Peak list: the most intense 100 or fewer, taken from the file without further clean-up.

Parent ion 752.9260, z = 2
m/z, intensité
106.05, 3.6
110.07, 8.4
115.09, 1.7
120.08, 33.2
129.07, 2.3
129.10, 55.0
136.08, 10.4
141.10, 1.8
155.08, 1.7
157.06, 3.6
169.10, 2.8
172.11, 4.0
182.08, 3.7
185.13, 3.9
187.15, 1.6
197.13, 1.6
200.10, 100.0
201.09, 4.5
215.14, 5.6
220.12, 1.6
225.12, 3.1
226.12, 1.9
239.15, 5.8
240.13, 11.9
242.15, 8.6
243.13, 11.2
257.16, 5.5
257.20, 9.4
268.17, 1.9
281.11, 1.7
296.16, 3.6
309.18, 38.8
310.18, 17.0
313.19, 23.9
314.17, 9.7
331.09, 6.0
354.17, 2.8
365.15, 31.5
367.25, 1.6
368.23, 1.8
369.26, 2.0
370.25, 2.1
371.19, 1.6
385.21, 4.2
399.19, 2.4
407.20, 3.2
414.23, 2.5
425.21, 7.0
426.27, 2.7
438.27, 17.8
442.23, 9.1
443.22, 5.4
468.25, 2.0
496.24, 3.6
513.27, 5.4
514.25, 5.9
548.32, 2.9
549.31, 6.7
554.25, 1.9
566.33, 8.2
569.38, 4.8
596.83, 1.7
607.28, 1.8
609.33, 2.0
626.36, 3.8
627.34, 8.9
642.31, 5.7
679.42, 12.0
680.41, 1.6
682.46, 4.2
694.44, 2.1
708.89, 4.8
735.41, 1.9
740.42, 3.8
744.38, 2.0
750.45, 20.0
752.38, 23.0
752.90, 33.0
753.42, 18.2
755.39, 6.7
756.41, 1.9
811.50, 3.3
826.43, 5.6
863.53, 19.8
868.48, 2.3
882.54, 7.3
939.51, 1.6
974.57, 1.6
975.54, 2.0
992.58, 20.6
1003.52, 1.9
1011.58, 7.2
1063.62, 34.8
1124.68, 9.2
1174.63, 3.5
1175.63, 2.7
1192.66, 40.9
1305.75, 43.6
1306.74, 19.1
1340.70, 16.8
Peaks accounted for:
182.08,y1+ +Y
310.18,y2+ +K
438.27,y3+ +K
566.33,y4+ +Q
679.42,y5+ +L
750.45,y6+ +A
863.53,y7+ +L
992.58,y8+ +E
1063.62,y9+ +A
1192.66,y10+ +E
1305.75,y11+ +L
200.10,b2+ +AQ
313.19,b3+ +L
442.23,b4+ +E
513.27,b5+ +A
642.31,b6+ +E
755.39,b7+ +L
826.43,b8+ +A
939.51,b9+ +L
548.32,y4-H2O+
549.31,y4-NH3+
974.57,y8-H2O+
975.54,y8-NH3+
708.89,y12-NH3++
296.16,b3-NH3+
425.21,b4-NH3+
496.24,b5-NH3+
172.11,a2+
414.23,a4+
185.13,int. LA
201.09,int. EA
215.14,int. LE-CO
225.12,int. LE-H2O
242.15,int. QL
243.13,int. LE
257.16,int. QK
257.20,int. KK
314.17,int. LEA
371.19,int. QLE
385.21,int. AELA
426.27,int. LALQ
443.22,int. LEAE
136.08,Y immonium
Candidate: AQLEAELALQKKY
Confidence: near certain, 99%
Modifications: none
Molecular formula: C68H113N17O21
Calculated mass: 1503.8297 Da
Matched intensity: 55%
From protein: Pre-mRNA-splicing regulator WTAP (WTAP, Q15007)
Residues: 181-193
Measured neutral mass: 1503.837 Da

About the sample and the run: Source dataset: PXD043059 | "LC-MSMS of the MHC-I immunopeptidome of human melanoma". Material from Homo sapiens was analysed. Experimental condition: extract: MHC class I immunoprecipitated peptides. Measurement was carried out with no protease digestion. Instrument used: orbitrap.